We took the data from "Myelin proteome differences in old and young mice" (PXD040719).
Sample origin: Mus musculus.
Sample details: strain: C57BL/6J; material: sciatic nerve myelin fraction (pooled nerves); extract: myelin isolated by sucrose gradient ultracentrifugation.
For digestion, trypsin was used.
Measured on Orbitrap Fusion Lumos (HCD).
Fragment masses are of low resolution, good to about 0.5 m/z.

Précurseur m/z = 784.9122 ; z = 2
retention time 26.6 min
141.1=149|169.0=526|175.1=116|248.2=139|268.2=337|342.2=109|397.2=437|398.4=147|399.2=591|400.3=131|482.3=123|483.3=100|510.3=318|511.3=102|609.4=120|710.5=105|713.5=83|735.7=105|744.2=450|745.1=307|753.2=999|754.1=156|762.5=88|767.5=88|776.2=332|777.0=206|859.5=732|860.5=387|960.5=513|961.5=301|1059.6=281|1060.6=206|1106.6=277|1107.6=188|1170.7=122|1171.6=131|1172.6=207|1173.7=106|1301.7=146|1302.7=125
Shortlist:
* PAVELVTPGAQETEK (0.99)
Monoisotopic mass: 1567.8094 Da
Precursor error: +0.3 ppm
Explained intensity: 57%
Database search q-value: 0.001
Species: Mus musculus
Peptide ends: one end was not made by the enzyme
Order not shown by the fragments: P1-A2, G9-K15
Peak assignments: 762.5: y7+ | 859.5: y8+ | 960.5: y9+ | 1059.6: y10+ | 1172.6: y11+ | 1301.7: y12+ | 169.0: b2+ | 268.2: b3+ | 397.2: b4+ | 510.3: b5+ | 609.4: b6+ | 710.5: b7+ | 141.1: a2+ | 482.3: a5+ | 776.2: precursor-H2O++ | 398.4: b4+ isotope | 511.3: b5+ isotope | 860.5: y8+ isotope | 961.5: y9+ isotope | 1060.6: y10+ isotope | 1173.7: y11+ isotope | 1302.7: y12+ isotope